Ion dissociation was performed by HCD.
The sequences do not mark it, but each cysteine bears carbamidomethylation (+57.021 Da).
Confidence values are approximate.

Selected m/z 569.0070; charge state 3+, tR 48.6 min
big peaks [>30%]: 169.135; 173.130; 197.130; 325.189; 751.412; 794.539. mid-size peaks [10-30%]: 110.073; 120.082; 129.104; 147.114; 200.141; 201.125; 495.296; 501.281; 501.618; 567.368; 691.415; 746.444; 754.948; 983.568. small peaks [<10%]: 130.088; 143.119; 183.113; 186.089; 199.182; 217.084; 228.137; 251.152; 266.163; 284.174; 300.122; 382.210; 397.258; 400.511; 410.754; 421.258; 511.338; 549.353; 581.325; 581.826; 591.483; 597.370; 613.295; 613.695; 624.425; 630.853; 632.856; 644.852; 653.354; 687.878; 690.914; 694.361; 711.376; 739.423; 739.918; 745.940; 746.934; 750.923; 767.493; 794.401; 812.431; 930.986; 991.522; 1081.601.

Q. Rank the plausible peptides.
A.
1) PVQGLSETVGILHKVK	0.99

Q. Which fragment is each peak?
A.
169.135,a2
173.130,internal-LS-CO
197.130,b2
325.189,b3
794.539,y7
200.141,internal-VQ-CO
129.104,y1-H2O
147.114,y1
110.073,H immonium
746.444,y14-NH3^2
495.296,b5
754.948,y14^2
201.125,internal-LS
624.425,y5
266.163,internal-HK
745.940,y14-H2O^2
228.137,internal-VQ
382.210,b4
511.338,y4
794.401,b8-H2O
421.258,internal-GILH
711.376,b7
690.914,y13^2
1081.601,b11
217.084,internal-SE
130.088,y1-NH3
186.089,internal-QG
183.113,internal-LS-H2O
251.152,internal-LH

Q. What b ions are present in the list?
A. b2, b3, b4, b5, b7 and b11.

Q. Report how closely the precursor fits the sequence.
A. With a calculated m/z of 569.0051, the error comes to +3.4 ppm.

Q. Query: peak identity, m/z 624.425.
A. m/z 624.425: y5, the last 5 residues (LHKVK), charge 1+.

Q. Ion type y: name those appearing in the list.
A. y1, y4, y5, y7, y13 and y14.